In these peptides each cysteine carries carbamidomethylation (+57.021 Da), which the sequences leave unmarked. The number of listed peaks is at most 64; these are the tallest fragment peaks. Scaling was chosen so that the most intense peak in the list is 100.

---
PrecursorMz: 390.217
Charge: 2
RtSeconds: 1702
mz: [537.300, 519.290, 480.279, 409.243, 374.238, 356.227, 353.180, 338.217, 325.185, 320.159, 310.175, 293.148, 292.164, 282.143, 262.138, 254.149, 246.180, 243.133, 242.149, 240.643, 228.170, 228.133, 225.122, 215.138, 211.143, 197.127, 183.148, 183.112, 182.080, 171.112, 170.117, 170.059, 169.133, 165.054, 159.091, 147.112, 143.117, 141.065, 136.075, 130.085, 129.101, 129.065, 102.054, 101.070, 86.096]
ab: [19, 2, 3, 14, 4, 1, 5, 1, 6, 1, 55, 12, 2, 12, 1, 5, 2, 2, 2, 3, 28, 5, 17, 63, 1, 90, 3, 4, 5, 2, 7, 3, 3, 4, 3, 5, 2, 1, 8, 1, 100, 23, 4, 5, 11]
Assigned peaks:
imm. L/I	86.096
internal GA-CO	101.070
a1	102.054
internal GA	129.065
imm. Y	136.075
internal IG-CO	143.117
internal IG	171.112
y1	182.080
a2	215.138
b2-H2O	225.122
internal GAV	228.133
internal VK	228.170
y4++	240.643
internal IGA	242.149
b2	243.133
b3-H2O	282.143
y2-H2O	292.164
y2-NH3	293.148
y2	310.175
b4-H2O	353.180
internal GAVK	356.227
y3	409.243
y4	480.279
y5	537.300
Peptide call: EIGAVKY - 0.99
Chemical formula: C36H58N8O11 | Calculated monoisotopic mass: 778.4225 Da | Intensity explained: 55% | Protein match: Ras-related C3 botulinum toxin substrate 1 (Rac1, P63001) | Residues: 148-154 | Protein's organism: Mus musculus | Precursor neutral mass: 778.419 Da | Cleavage: one end was not made by the enzyme

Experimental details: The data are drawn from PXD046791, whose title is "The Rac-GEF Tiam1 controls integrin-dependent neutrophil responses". Organism: Mus musculus. The sample: material: neutrophils; treatment: fMLP; bait GST-Rac1-G15A; extract: GST-Rac1-G15A pull-down, high-pH reversed-phase fractions. Digestion enzyme: trypsin. Instrument: Orbitrap Fusion Lumos, HCD.